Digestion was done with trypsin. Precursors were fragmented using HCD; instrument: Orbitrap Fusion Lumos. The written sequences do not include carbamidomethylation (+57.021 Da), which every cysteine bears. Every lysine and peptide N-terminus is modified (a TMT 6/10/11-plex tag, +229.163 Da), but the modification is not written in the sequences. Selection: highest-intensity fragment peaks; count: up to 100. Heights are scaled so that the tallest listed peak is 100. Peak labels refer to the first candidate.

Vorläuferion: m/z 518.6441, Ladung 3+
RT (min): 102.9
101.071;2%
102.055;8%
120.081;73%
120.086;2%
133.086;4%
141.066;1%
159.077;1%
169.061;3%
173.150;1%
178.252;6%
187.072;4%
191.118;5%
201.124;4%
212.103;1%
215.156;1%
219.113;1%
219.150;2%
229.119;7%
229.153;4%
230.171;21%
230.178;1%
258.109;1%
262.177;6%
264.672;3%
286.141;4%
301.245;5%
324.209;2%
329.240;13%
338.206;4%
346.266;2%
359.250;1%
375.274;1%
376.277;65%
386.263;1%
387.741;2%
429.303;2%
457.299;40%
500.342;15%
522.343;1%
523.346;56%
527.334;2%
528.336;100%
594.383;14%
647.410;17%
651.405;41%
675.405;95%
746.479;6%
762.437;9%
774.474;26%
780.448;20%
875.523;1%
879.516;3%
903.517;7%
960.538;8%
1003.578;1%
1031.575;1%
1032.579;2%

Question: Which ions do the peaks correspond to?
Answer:
| m/z | ion |
|---|---|
| 376.277 | y1 +K |
| 523.346 | y2 +F |
| 262.177 | y2++ |
| 594.383 | y3 +A |
| 651.405 | y4 +G |
| 780.448 | y5 +E |
| 879.516 | y6 +V |
| 329.240 | b1 +V |
| 457.299 | b2 +Q |
| 528.336 | b3 +A |
| 675.405 | b4 +F |
| 774.474 | b5 +V |
| 903.517 | b6 +E |
| 960.538 | b7 +G |
| 1031.575 | b8 +A |
| 359.250 | y1-NH3 |
| 762.437 | y5-H2O |
| 301.245 | a1 |
| 429.303 | a2 |
| 500.342 | a3 |
| 647.410 | a4 |
| 746.479 | a5 |
| 875.523 | a6 |
| 1003.578 | a8 |
| 159.077 | internal EG-CO |
| 169.061 | internal EG-H2O |
| 187.072 | internal EG |
| 191.118 | internal AF-CO |
| 201.124 | internal VE-CO |
| 219.113 | internal AF |
| 229.119 | internal VE |
| 258.109 | internal EGA |
| 286.141 | internal VEG |
| 101.071 | immonium Q |
| 102.055 | immonium E |
| 120.081 | immonium F |
| 230.171 | cleaved tag |
| 1032.579 | b8 iso1 |

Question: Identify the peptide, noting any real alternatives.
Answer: VQAFVEGAFK (99%)

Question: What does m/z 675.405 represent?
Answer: At m/z 675.405 the ion is b4, which denotes the first 4 residues (VQAF), charge 1+.

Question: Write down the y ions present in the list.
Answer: y1, y2, y3, y4, y5 and y6.

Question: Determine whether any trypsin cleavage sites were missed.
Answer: The peptide contains none.